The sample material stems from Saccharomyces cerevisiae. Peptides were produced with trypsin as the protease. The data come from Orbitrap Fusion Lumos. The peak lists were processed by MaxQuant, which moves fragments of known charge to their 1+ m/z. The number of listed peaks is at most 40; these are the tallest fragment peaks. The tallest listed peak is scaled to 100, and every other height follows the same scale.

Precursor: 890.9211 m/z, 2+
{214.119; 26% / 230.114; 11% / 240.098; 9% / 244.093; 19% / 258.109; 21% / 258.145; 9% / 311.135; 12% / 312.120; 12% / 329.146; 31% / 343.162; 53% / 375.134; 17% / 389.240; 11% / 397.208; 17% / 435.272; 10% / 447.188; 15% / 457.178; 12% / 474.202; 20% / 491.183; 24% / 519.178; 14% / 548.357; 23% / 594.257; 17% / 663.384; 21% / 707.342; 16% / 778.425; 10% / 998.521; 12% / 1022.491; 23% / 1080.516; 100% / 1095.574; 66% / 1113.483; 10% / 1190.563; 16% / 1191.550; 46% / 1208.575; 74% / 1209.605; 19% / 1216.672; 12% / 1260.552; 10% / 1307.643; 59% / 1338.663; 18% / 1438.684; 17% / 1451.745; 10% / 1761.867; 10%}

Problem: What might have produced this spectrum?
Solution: VNEMVQGMNDDIFIR
Certainty: confident

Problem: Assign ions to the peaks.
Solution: [(435.272, "y3"), (548.357, "y4"), (663.384, "y5"), (1080.516, "y9"), (1208.575, "y10"), (1307.643, "y11"), (1438.684, "y12"), (214.119, "b2"), (343.162, "b3"), (474.202, "b4"), (1190.563, "y10-H2O"), (1191.550, "y10-NH3"), (457.178, "b4-NH3"), (244.093, "internal NE"), (375.134, "internal NEM")]

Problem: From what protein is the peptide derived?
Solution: Proteasome component ECM29 (ECM29, P38737), residues 662 to 676.